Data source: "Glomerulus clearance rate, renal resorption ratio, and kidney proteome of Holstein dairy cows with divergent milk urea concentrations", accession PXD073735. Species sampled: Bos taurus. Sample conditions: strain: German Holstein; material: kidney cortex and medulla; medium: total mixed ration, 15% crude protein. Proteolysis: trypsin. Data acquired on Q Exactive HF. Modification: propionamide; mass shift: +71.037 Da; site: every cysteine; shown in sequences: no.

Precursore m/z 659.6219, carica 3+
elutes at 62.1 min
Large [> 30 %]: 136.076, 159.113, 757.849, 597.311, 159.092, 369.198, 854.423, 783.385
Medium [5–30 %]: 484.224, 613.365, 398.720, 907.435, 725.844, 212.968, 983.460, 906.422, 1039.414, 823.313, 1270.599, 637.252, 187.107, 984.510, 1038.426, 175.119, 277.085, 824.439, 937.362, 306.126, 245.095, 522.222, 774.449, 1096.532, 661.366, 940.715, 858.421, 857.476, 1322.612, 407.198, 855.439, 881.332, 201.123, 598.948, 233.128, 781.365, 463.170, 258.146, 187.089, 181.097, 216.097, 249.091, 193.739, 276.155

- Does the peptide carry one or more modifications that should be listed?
  Yes, this peptide has oxidation on M3 and oxidation on M6.

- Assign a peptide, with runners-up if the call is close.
  SVM(ox)EPM(ox)CLEAWLDGHR (prob. 0.90)

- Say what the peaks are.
  175.12  y1+
369.20  y3+
484.22  y4+
597.31  y5+
783.39  y6+
854.42  y7+
983.46  y8+
1096.53  y9+
1270.60  y10+
757.85  y12++
187.11  b2+
881.33  b7+
725.84  y12-CH4SO++
159.11  a2+
159.09  imm W

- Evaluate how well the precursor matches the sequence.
  The calculated m/z comes out at 659.6270, for an error of -7.7 ppm.

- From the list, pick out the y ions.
  y1, y3, y4, y5, y6, y7, y8, y9, y10 and y12.

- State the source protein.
  3-hydroxyanthranilate 3,4-dioxygenase (HAAO, Q0VCA8), residues 176 to 191.